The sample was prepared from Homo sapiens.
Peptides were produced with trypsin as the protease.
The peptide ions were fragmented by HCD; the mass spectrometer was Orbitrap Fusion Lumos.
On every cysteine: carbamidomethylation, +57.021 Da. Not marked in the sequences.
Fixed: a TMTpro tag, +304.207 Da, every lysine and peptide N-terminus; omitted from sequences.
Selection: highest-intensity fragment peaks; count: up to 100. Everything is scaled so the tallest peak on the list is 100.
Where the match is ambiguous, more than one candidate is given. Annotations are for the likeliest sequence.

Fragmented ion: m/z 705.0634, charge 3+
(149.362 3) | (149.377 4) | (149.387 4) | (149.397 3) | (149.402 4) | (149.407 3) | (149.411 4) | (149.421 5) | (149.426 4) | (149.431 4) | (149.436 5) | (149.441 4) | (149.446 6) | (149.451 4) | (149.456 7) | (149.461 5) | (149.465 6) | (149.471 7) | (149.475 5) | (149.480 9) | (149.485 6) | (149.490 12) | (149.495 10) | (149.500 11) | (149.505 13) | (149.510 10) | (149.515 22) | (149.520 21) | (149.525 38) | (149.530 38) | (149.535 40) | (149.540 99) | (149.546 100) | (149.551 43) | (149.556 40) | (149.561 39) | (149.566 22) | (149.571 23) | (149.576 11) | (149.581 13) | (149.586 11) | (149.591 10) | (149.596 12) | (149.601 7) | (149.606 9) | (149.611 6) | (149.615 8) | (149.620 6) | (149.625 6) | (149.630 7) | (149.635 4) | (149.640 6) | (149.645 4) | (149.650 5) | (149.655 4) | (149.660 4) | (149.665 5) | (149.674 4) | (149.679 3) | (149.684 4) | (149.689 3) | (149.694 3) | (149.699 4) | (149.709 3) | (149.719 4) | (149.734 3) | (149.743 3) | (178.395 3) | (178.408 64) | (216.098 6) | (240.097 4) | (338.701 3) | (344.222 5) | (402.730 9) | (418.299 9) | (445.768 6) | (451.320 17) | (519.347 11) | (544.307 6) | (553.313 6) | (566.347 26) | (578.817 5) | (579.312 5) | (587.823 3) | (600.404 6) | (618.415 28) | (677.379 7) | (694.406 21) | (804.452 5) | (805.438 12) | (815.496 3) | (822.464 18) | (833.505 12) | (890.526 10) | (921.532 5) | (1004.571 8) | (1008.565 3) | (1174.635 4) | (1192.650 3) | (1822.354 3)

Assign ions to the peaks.
451.320 (y1 +K); 566.347 (y2 +D); 694.406 (y3 +Q); 822.464 (y4 +Q); 921.532 (y5 +V); 1008.565 (y6 +S); 418.299 (b1 +L); 519.347 (b2 +T); 618.415 (b3 +V); 833.505 (b5 +SQ); 890.526 (b6 +G); 1004.571 (b7 +N); 1192.650 (b9 +TS); 677.379 (y3-NH3); 338.701 (y3-H2O++); 804.452 (y4-H2O); 805.438 (y4-NH3); 402.730 (y4-H2O++); 600.404 (b3-H2O); 815.496 (b5-H2O); 1174.635 (b9-H2O)

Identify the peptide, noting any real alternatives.
LTVSQGNTSVQQDK
Assignment confidence: 99%

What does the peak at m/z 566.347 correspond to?
The peak at m/z 566.347 belongs to y2, i.e. the last 2 residues (DK), charge 1+.

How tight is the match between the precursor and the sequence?
The error is +0.6 ppm relative to the theoretical m/z of 705.0630.

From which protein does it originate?
Kinesin-like protein KIF21A (KIF21A, Q7Z4S6), residues 1290 to 1303.